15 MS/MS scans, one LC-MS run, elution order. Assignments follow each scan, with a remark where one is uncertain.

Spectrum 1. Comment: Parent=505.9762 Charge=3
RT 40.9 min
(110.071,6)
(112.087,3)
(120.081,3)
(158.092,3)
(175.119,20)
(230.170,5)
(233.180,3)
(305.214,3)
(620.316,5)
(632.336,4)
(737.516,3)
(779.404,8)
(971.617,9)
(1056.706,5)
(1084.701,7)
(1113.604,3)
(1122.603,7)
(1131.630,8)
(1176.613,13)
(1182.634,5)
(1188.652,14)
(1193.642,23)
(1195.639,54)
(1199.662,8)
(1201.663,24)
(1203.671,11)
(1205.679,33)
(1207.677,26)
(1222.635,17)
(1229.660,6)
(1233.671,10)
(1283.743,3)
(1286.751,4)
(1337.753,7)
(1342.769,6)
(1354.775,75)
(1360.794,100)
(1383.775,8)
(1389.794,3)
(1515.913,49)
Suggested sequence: [+304.2071]-K[+304.2071]FSLQER
ID confidence: 85%
Could also be: nothing close
Calculated monoisotopic mass: 1514.9066 Da
Taxon: Rattus norvegicus
Order not shown by the fragments: Q5-E6
Fragment ions:
- p, 1515.91
- y1, 175.12
- b3, 971.62
- y6, 779.40
- b4, 1084.70
- a4, 1056.71
- y5, 632.34
- intact tag, 305.21
- y1-NH3, 158.09
- b1, 737.52
- immonium F, 120.08
- immonium R-NH3, 112.09

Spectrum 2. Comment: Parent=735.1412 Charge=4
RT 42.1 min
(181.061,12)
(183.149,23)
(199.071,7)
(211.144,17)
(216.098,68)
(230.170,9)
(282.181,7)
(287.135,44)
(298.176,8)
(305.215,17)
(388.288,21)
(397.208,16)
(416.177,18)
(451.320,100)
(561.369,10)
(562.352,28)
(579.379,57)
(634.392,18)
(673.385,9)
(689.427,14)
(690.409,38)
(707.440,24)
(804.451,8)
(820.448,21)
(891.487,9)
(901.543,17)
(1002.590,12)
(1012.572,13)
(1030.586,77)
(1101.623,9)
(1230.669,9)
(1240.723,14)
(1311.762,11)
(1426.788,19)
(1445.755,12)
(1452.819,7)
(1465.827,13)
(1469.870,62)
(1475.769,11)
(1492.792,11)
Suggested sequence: SQAEPLSGNK[+304.2071]EPLADTSSNQQK[+304.2071]
ID confidence: 90%
Could also be: nothing close
Calculated monoisotopic mass: 2936.5336 Da
Taxon: Rattus norvegicus
Order not shown by the fragments: S1-Q2, P5-E11, P12-N19
Fragment ions:
- y1, 451.32
- b2, 216.10
- y2, 579.38
- b3, 287.14
- y3-NH3, 690.41
- y2-NH3, 562.35
- y3, 707.44
- int(PL-CO), 183.15
- b4, 416.18
- intact tag, 305.22
- int(PL), 211.14
- int(PLSGNK[+304.2071]), 901.54
- int(PLAD), 397.21
- y3-H2O, 689.43
- b11, 1445.76
- y11, 1492.79
- y11-NH3, 1475.77
- y2-H2O, 561.37
- y5-NH3, 891.49
- y4-NH3, 804.45
- int(PLS), 298.18
- b2-NH3, 199.07
- int(PLA), 282.18

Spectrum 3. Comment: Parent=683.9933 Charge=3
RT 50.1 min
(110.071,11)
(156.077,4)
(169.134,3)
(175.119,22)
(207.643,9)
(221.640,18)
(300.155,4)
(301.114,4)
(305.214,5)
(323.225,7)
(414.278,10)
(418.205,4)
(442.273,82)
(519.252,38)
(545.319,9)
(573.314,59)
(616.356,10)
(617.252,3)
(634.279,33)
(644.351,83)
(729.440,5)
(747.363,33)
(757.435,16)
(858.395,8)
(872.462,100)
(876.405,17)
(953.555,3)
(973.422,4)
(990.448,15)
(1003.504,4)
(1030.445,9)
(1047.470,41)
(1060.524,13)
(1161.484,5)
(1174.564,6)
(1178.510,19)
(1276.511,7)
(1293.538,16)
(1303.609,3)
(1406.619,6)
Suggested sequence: [+304.2071]-HMALDMGNEIDTQN[+0.9840]R
ID confidence: 90%
Could also be: [+304.2071]-HMALDMGNEIDTQ[+0.9840]NR [5%]
Too few site-determining ions to place the modification firmly.
Calculated monoisotopic mass: 2048.9580 Da
Taxon: Rattus norvegicus
Order not shown by the fragments: Q13-N14
Fragment ions (first sequence):
- b5, 872.46
- b3, 644.35
- b1, 442.27
- b2, 573.31
- y9, 1047.47
- y4, 519.25
- y6, 747.36
- y5, 634.28
- y1, 175.12
- y10, 1178.51
- b1++, 221.64
- y7, 876.41
- y11, 1293.54
- b4, 757.44
- y8, 990.45
- b7, 1060.52
- immonium H, 110.07
- a1, 414.28
- a3, 616.36
- a2, 545.32
- y9-NH3, 1030.45
- y7-H2O, 858.40
- y11-NH3, 1276.51
- y12, 1406.62
- b8, 1174.56
- a4, 729.44
- y10-NH3, 1161.48
- intact tag, 305.21
- b6, 1003.50
- y8-NH3, 973.42
- int(GNE), 301.11
- y3, 418.21
- int(ALD), 300.16
- y5-NH3, 617.25
- b9, 1303.61

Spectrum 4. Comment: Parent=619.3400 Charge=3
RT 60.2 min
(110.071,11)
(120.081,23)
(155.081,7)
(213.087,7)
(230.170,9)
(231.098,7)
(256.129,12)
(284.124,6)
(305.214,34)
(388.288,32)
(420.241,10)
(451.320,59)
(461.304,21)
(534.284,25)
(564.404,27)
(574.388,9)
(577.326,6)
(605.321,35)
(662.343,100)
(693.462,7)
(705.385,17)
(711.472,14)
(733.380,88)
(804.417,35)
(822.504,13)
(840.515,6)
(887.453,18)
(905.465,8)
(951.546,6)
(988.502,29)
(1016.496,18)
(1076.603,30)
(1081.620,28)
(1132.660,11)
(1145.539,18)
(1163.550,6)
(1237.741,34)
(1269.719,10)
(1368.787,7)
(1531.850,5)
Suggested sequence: [+304.2071]-DNAGAATE[-18.0106]EFIK[+304.2071]
ID confidence: 70%
Could also be: [+304.2071]-DNAGAAT[-18.0106]EEFIK[+304.2071] [10%]
Too few site-determining ions to place the modification firmly.
Taxon: Rattus norvegicus
Fragment ions (first sequence):
- b4, 662.34
- b5, 733.38
- y1, 451.32
- b6, 804.42
- b3, 605.32
- intact tag, 305.21
- a8, 988.50
- y2, 564.40
- b2, 534.28
- immonium F, 120.08
- b8, 1016.50
- b9, 1145.54
- b7-H2O, 887.45
- a5, 705.39
- y3, 711.47
- y4-H2O, 822.50
- b1, 420.24
- b7, 905.47
- int(TE[-18.0106]), 213.09
- y3-H2O, 693.46
- y5, 951.55
- y4, 840.52
- a3, 577.33
- int(ATE[-18.0106]), 284.12

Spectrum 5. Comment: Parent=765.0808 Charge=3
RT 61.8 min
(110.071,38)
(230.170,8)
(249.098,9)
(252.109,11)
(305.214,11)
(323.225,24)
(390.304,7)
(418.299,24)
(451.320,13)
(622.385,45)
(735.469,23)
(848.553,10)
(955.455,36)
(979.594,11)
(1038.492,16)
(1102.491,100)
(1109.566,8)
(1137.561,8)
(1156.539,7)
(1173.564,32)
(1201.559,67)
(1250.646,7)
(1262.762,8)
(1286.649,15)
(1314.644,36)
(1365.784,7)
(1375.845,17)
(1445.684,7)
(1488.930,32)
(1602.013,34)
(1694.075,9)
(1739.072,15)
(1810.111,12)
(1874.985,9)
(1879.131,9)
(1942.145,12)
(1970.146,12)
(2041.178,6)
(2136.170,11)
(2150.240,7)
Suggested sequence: [+304.2071]-QHSN[-17.0265]SNM[+15.9949]VIMLIGNK[+304.2071]
ID confidence: 30%
Could also be: [+304.2071]-QHSNSN[-17.0265]M[+15.9949]VIMLIGNK[+304.2071] [30%]; [+304.2071]-Q[-17.0265]HSNSNM[+15.9949]VIMLIGNK[+304.2071] [15%]
Too few site-determining ions to place the modification firmly.
Fragment ions (first sequence):
- b7, 1102.49
- b8, 1201.56
- y3, 622.39
- immonium H, 110.07
- b9, 1314.64
- b6, 955.46
- a8, 1173.56
- y4, 735.47
- b7-CH4SO, 1038.49
- a9, 1286.65
- y1, 451.32
- y6, 979.59
- intact tag, 305.21
- y5, 848.55
- b8-CH4SO, 1137.56
- b10, 1445.68
- b9-CH4SO, 1250.65

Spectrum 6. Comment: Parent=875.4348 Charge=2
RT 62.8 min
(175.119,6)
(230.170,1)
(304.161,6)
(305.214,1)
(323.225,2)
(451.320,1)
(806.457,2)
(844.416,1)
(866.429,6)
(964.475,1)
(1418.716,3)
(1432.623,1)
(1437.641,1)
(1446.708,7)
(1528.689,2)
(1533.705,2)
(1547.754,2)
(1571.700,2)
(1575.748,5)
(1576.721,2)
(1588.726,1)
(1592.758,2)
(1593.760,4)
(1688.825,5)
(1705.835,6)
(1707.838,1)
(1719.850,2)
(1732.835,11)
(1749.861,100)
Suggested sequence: [+304.2071]-TGTAEMSSILEER and a sodium ion in place of a proton (+21.982 Da), position not fixed by the fragments
ID confidence: 40%
Could also be: nothing close
Fragment ions:
- p, 1749.86
- b11, 1446.71
- p-H2O++, 866.43
- y1, 175.12
- y2, 304.16
- b12, 1575.75
- a11, 1418.72
- a12, 1547.75
- y8, 964.48
- intact tag, 305.21

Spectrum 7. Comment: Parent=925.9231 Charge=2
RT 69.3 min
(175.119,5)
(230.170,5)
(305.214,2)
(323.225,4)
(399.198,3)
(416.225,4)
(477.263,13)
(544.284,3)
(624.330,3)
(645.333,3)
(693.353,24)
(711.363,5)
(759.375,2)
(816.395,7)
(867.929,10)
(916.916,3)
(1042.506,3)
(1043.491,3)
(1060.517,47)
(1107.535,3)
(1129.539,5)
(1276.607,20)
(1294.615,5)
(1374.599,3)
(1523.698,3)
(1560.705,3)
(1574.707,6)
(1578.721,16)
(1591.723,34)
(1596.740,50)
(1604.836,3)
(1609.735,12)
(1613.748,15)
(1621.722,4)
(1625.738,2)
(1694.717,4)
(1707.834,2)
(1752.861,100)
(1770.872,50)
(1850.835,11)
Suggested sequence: [+304.2071]-GDFS[+79.9663]PFGNTQGPSR
ID confidence: 99%
Could also be: nothing close
Calculated monoisotopic mass: 1849.8321 Da
Order not shown by the fragments: G1-D2, P5-F6, G11-S13
Fragment ions:
- y10, 1060.52
- b4-H3PO4, 693.35
- y12-H3PO4, 1276.61
- b2, 477.26
- p, 1850.84
- y8, 816.40
- y11-H3PO4, 1129.54
- y1, 175.12
- y4, 416.23
- y4-NH3, 399.20
- y10-H2O, 1042.51
- b3, 624.33
- y6, 645.33
- y10-NH3, 1043.49
- p-H2O++, 916.92
- y5, 544.28
- y7, 759.38
- intact tag, 305.21

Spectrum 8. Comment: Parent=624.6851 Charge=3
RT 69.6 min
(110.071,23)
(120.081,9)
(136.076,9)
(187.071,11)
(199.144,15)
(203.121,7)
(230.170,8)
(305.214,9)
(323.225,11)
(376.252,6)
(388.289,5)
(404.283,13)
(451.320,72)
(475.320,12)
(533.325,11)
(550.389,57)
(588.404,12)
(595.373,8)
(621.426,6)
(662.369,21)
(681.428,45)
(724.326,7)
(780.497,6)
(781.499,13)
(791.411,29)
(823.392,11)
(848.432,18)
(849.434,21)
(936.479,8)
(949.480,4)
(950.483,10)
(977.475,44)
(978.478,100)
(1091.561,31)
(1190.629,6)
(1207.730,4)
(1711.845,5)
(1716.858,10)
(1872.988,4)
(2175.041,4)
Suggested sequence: THDGLAEVLVLEGSK[+304.2071]
ID confidence: 70%
Could also be: nothing close
Fragment ions:
- y1, 451.32
- immonium H, 110.07
- b8, 823.39
- intact tag, 305.21
- b9, 936.48
- y3, 595.37
- b7, 724.33

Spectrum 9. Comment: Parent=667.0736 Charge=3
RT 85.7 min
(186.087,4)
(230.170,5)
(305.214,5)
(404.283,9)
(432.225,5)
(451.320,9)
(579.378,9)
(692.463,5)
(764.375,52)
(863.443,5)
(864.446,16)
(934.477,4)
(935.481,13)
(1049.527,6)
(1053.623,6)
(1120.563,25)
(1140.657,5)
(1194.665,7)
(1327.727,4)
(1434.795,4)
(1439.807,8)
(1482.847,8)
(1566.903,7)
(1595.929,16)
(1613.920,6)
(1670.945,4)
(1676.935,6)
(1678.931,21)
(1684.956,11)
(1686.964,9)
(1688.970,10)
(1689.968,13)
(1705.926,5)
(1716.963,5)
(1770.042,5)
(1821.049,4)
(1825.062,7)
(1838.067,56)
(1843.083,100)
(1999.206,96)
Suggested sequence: [+304.2071]-VLGATLSPELIQK[+304.2071] with a sodium ion in place of a proton (+21.982 Da); the site is not settled
ID confidence: 40%
Could also be: nothing close
Fragment ions:
- p, 1999.21
- y12, 1595.93
- b1, 404.28
- y1, 451.32
- y2, 579.38
- y11, 1482.85
- b9, 1194.67
- y6, 1053.62
- y3, 692.46
- intact tag, 305.21
- y7, 1140.66

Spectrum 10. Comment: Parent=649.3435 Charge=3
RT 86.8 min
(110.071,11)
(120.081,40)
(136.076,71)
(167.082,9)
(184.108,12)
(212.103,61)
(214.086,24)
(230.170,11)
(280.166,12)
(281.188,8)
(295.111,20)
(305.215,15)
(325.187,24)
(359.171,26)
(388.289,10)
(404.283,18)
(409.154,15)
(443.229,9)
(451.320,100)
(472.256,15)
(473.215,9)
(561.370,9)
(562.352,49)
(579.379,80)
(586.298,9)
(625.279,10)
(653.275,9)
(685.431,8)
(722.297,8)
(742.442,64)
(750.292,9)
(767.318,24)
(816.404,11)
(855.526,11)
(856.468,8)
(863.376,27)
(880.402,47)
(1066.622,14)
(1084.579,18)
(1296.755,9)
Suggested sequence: FM[+15.9949]NPFNLPNLYQK[+304.2071]
ID confidence: 99%
Could also be: nothing close
Calculated monoisotopic mass: 1945.0092 Da
Taxon: Rattus norvegicus
Order not shown by the fragments: F1-M2, P4-F5, P8-N9
Fragment ions:
- y1, 451.32
- y2, 579.38
- immonium Y, 136.08
- y3, 742.44
- int(NP), 212.10
- y2-NH3, 562.35
- b7, 880.40
- immonium F, 120.08
- b7-NH3, 863.38
- int(NPF), 359.17
- b6, 767.32
- int(NLP), 325.19
- b2, 295.11
- int(PFNL), 472.26
- intact tag, 305.22
- b3, 409.15
- y6, 1066.62
- int(NP-CO), 184.11
- b7-CH4SO, 816.40
- y4, 855.53
- a5, 625.28
- y2-H2O, 561.37
- b6-NH3, 750.29
- int(NPFN), 473.22
- b5, 653.28

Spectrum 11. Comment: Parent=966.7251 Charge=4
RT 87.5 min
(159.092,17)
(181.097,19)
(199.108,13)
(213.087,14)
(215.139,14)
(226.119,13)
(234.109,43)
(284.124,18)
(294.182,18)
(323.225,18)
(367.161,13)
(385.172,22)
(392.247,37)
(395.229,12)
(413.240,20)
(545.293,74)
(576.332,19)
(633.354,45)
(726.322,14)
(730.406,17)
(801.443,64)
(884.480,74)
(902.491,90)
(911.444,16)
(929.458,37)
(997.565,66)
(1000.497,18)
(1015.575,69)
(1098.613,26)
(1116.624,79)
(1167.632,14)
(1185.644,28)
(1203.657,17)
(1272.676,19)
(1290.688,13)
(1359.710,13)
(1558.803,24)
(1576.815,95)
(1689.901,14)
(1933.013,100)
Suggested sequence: [+304.2071]-SPSGPATLTSSSQALTETQTGQDWQAPDATPTLTN
ID confidence: 90%
Could also be: nothing close
Calculated monoisotopic mass: 3862.8669 Da
Taxon: Rattus norvegicus
Order not shown by the fragments: P2-S3, S12-A14, T16-Q25, P27-T30, P31-L33, T34-N35
Fragment ions:
- b14, 1576.82
- b7, 902.49
- b9, 1116.62
- b7-H2O, 884.48
- y5, 545.29
- b8, 1015.58
- b8-H2O, 997.57
- b6, 801.44
- b4, 633.35
- y2, 234.11
- b1, 392.25
- y9, 929.46
- b10-H2O, 1185.64
- b9-H2O, 1098.61
- b14-H2O, 1558.80
- int(PDAT), 385.17
- int(TPTL), 413.24
- b3, 576.33
- int(TP-H2O), 181.10
- b11-H2O, 1272.68
- int(APD), 284.12
- y10, 1000.50
- immonium W, 159.09
- b5, 730.41
- b10, 1203.66
- y9-H2O, 911.44
- int(PD), 213.09
- int(TL), 215.14
- b15, 1689.90
- int(TP), 199.11
- b11, 1290.69
- b12-H2O, 1359.71
- int(GPA), 226.12

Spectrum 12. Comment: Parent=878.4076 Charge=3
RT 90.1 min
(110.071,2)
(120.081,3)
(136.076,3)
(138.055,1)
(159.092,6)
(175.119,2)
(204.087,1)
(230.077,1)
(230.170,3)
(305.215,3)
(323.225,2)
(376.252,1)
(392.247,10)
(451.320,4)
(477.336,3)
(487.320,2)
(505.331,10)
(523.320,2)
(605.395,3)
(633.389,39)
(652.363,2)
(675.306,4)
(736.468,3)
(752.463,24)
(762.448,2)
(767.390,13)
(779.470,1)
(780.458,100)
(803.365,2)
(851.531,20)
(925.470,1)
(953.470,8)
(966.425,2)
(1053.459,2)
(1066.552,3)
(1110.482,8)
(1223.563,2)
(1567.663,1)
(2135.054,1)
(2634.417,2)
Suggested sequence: [+304.2071]-AFEDWLNDDLGSYQGAQEN[+0.9840]R
ID confidence: 80%
Could also be: [+304.2071]-AFEDWLNDDLGSYQGAQ[+0.9840]ENR [10%]
Too few site-determining ions to place the modification firmly.
Taxon: Rattus norvegicus
Fragment ions (first sequence):
- b4, 767.39
- y10, 1110.48
- b5, 953.47
- immonium W, 159.09
- y6, 675.31
- intact tag, 305.22
- b6, 1066.55
- immonium F, 120.08
- immonium Y, 136.08
- y1, 175.12
- y7, 803.37
- y8, 966.43
- y9, 1053.46
- b3, 652.36
- y11, 1223.56
- b2, 523.32
- a5, 925.47
- b1, 376.25
- y14, 1567.66

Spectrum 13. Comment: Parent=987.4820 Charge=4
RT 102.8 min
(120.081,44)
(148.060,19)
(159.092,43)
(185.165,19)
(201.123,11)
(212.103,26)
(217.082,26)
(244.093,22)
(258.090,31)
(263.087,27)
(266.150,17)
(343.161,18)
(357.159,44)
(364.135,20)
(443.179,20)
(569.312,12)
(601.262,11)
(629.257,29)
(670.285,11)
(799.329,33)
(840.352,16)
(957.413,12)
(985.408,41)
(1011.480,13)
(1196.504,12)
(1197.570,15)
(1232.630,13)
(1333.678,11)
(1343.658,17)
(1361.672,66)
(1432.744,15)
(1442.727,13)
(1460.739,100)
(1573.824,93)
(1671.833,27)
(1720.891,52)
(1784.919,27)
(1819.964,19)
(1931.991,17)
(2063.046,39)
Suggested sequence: VLPC[+57.0215]VPSEEWPNPPTLQEAGLSHTEVLFVQDLTDE
ID confidence: 60%
Could also be: nothing close
Fragment ions:
- immonium F, 120.08
- immonium W, 159.09
- y2, 263.09
- y3, 364.14
- y1, 148.06
- a2, 185.17
- b10, 1197.57
- b9, 1011.48
- b5, 569.31

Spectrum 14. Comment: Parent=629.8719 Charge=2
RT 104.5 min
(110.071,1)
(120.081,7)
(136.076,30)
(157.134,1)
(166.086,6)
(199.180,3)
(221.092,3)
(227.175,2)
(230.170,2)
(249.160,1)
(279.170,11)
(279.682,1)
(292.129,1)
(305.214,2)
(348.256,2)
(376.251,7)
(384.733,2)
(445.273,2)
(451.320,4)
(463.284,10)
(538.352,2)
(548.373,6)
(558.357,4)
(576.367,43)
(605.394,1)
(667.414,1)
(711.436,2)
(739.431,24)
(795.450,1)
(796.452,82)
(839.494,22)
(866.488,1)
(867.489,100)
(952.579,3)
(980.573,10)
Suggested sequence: [+304.2071]-ASLYGAILF
ID confidence: 99%
Could also be: nothing close
Calculated monoisotopic mass: 1257.7294 Da
Taxon: Rattus norvegicus
Order not shown by the fragments: none
Fragment ions:
- b6, 867.49
- b5, 796.45
- b3, 576.37
- immonium Y, 136.08
- b4, 739.43
- a6, 839.49
- y2, 279.17
- b7, 980.57
- b2, 463.28
- immonium F, 120.08
- b1, 376.25
- a3, 548.37
- y1, 166.09
- b3-H2O, 558.36
- int(IL-CO), 199.18
- a7, 952.58
- int(YG), 221.09
- a1, 348.26
- intact tag, 305.21
- a4, 711.44
- int(IL), 227.18
- b2-H2O, 445.27
- int(YGA), 292.13

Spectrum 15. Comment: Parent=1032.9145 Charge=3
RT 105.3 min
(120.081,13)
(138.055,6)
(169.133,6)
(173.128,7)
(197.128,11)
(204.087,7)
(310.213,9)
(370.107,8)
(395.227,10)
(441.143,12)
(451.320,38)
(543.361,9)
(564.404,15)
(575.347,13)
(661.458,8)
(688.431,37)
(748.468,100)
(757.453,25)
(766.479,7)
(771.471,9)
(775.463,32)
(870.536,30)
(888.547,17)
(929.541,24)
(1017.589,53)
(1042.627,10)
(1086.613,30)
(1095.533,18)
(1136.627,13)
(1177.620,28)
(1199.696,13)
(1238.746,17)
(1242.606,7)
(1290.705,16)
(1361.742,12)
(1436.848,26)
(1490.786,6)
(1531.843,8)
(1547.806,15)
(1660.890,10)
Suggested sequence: [+304.2071]-GNVLSLEC[+57.0215]IAEGLPTPVIYW[+15.9949]IK[+304.2071]
ID confidence: 75%
Could also be: nothing close
Fragment ions:
- y3-H2O, 748.47
- b7, 1017.59
- y1, 451.32
- b4, 688.43
- b5, 775.46
- b6-H2O, 870.54
- b8, 1177.62
- y9, 1436.85
- b5-H2O, 757.45
- y4, 929.54
- b6, 888.55
- y7, 1238.75
- b9, 1290.71
- y2, 564.40
- b12, 1547.81
- b3, 575.35
- b10, 1361.74
- int(PV), 197.13
- y5, 1042.63
- b13, 1660.89
- int(PTPV), 395.23
- int(PVI), 310.21
- y3, 766.48
- b11, 1490.79
- int(PV-CO), 169.13

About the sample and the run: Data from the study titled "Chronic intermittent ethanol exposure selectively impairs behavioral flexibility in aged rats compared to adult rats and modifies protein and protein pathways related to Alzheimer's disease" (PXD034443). organism=Rattus norvegicus. The sample was digested using trypsin. Tandem mass spectra were obtained on Q Exactive HF.